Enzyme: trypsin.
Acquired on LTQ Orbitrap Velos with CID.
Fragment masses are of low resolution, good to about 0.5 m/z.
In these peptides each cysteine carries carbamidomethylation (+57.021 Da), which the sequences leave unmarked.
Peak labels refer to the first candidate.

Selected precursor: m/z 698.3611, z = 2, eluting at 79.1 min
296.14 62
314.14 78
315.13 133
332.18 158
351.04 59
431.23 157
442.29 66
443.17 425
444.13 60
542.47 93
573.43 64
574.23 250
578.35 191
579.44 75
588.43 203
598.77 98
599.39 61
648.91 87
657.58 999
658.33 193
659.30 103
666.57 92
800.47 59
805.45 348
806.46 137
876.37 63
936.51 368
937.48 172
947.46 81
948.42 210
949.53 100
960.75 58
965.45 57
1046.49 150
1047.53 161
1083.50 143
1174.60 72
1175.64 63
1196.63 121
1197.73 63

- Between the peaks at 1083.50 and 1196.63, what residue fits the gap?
  The difference is 113.13, which corresponds to leucine or isoleucine (L/I), residue mass 113.08.

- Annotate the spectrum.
  332.18 = y3, 431.23 = y4, 578.35 = y5, 805.45 = y7, 936.51 = y8, 1083.50 = y9, 542.47 = y9^2, 1196.63 = y10, 598.77 = y10^2, 965.45 = b8, 314.14 = y3-H2O, 315.13 = y3-NH3, 296.14 = b3-NH3, 442.29 = b4-H2O, 443.17 = b4-NH3, 573.43 = b5-H2O, 574.23 = b5-NH3, 800.47 = b7-H2O, 947.46 = b8-H2O, 948.42 = b8-NH3, 1046.49 = b9-H2O, 1047.53 = b9-NH3, 1174.60 = b10-H2O, 444.13 = b4-NH3 13C, 579.44 = y5 13C, 806.46 = y7 13C, 937.48 = y8 13C, 949.53 = b8-NH3 13C, 1197.73 = y10 13C

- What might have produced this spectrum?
  #1 QALM[Oxidation]MINFVQGK: very high

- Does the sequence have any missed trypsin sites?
  The peptide contains none.

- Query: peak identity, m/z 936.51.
  That peak, m/z 936.51, is y8: the last 8 residues (MINFVQGK), charge 1+.

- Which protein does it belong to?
  Alkaline amylopullulanas (mhp605, Q5ZZV2, Mesomycoplasma hyopneumoniae), residues 486 to 497.

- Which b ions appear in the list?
  b8.